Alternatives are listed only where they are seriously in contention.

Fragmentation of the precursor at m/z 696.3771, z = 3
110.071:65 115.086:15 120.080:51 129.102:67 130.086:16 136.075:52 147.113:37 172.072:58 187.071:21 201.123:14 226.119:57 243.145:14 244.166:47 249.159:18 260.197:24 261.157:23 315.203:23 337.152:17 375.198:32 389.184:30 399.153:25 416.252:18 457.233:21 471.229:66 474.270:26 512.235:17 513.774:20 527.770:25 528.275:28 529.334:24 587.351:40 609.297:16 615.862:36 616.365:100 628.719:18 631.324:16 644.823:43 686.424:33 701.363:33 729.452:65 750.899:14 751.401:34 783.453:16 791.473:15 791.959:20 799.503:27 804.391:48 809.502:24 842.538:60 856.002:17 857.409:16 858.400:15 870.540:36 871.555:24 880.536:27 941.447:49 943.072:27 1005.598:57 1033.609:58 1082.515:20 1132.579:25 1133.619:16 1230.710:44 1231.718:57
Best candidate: GNVTGEGLEPQYLISLTAPK
Confidence: 90%
Formula: C93H151N23O31
Theoretical neutral mass: 2086.0946 Da
Precursor error: +7.1 ppm
Bond coverage: 11 of 19
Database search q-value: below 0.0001
Protein's organism: Toxoplasma gondii
Measured neutral mass: 2086.109 Da
Identified fragments:
110.071 65 unassigned
115.086 15 unassigned
120.080 51 unassigned
129.102 67 y1-H2O
130.086 16 y1-NH3
136.075 52 immonium Y
147.113 37 y1
172.072 58 b2
187.071 21 unassigned
201.123 14 unassigned
226.119 57 unassigned
243.145 14 a3
244.166 47 y2
249.159 18 unassigned
260.197 24 unassigned
261.157 23 unassigned
315.203 23 y3
337.152 17 unassigned
375.198 32 unassigned
389.184 30 internal PQY
399.153 25 unassigned
416.252 18 y4
457.233 21 unassigned
471.229 66 unassigned
474.270 26 unassigned
512.235 17 unassigned
513.774 20 unassigned
527.770 25 unassigned
528.275 28 unassigned
529.334 24 y5
587.351 40 unassigned
609.297 16 unassigned
615.862 36 y11++
616.365 100 y6
628.719 18 unassigned
631.324 16 unassigned
644.823 43 unassigned
686.424 33 unassigned
701.363 33 unassigned
729.452 65 y7
750.899 14 unassigned
751.401 34 unassigned
783.453 16 unassigned
791.473 15 unassigned
791.959 20 unassigned
799.503 27 unassigned
804.391 48 unassigned
809.502 24 unassigned
842.538 60 y8
856.002 17 unassigned
857.409 16 b9
858.400 15 unassigned
870.540 36 unassigned
871.555 24 unassigned
880.536 27 unassigned
941.447 49 unassigned
943.072 27 unassigned
1005.598 57 y9
1033.609 58 unassigned
1082.515 20 b11
1132.579 25 unassigned
1133.619 16 unassigned
1230.710 44 y11
1231.718 57 y11 iso1

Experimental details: Sample origin: Toxoplasma gondii ME49. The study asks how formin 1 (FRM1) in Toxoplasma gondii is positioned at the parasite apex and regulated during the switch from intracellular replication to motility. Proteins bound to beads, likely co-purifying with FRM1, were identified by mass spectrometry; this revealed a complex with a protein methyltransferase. The protein sample was treated with trypsin for digestion. Acquisition was done on Orbitrap Eclipse.